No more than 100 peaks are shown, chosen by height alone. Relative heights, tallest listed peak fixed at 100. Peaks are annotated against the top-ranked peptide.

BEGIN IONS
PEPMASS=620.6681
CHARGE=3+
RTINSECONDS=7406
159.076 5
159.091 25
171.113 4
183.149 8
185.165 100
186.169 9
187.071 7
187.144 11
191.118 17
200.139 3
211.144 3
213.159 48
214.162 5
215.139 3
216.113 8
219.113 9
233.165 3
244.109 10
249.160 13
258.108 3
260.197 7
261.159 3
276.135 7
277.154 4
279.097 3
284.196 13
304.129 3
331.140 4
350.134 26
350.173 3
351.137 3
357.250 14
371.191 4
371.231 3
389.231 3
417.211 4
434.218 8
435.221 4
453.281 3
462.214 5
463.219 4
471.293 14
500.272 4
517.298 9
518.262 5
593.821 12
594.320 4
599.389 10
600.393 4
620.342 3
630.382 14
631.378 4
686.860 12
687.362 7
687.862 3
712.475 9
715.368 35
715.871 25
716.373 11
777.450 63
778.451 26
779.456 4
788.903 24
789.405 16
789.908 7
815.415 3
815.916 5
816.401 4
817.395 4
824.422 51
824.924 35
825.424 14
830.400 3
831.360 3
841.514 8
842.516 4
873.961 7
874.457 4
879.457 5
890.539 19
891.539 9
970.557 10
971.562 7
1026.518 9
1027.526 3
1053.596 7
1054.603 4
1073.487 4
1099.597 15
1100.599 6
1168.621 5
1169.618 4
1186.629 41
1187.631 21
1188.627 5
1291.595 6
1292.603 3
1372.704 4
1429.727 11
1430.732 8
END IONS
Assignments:
y2 +IK	260.197
y3 +P	357.250
y4 +N	471.293
y5 +K	599.389
y6 +I	712.475
y7 +E	841.514
y8 +E	970.557
y9 +E	1099.597
y10 +S	1186.629
y10(2+)	593.821
y11 +W	1372.704
y11(2+)	686.860
y12 +G	1429.727
y12(2+)	715.368
y13(2+) +F	788.903
y14(2+) +A	824.422
y15(2+) +V	873.961
b2 +LV	213.159
b3 +A	284.196
y4-H2O	453.281
y10-H2O	1168.621
y14-H2O(2+)	815.415
y14-NH3(2+)	815.916
a2	185.165
internal-VA	171.113
internal-PI-CO	183.149
internal-AF-CO	191.118
internal-PI	211.144
internal-GW-CO	216.113
internal-AF	219.113
internal-GW	244.109
internal-AFG	276.135
internal-GWS	331.140
internal-EIK	371.231
internal-AFGW	462.214
internal-EEIK	500.272
imm(W)	159.091
a2 M+1	186.169
b2 M+1	214.162
y10(2+) M+1	594.320
y5 M+1	600.393
y11(2+) M+1	687.362
y11(2+) M+2	687.862
y12(2+) M+1	715.871
y12(2+) M+2	716.373
y13(2+) M+1	789.405
y13(2+) M+2	789.908
y14(2+) M+1	824.924
y14(2+) M+2	825.424
y7 M+1	842.516
y15(2+) M+1	874.457
y8 M+1	971.562
y9 M+1	1100.599
y10-H2O M+1	1169.618
y10 M+1	1187.631
y10 M+2	1188.627
y12 M+1	1430.732
Proposed sequence: LVAFGWSEEEIKNPIK
Match confidence: 99%
Calculated mass: 1858.9829 Da; Mass error: -0.2 ppm; Matched intensity: 70%; Cleavages seen: 14 of 15; Protein match: Glutamate synthase [NADPH] large chain (gltB, O67512); Protein's organism: Aquifex aeolicus; Residues whose order the peaks leave open: I15-K16

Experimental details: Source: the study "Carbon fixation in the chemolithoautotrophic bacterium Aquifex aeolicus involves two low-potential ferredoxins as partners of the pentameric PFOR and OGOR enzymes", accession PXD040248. Origin (species): Aquifex aeolicus. Sample conditions: strain: VF5; material: cells; medium: SME mineral medium with H2/CO2 and thiosulfate; time: late exponential phase; extract: soluble fraction. Digested with trypsin. Fragment spectra were generated by HCD and measured on Q Exactive.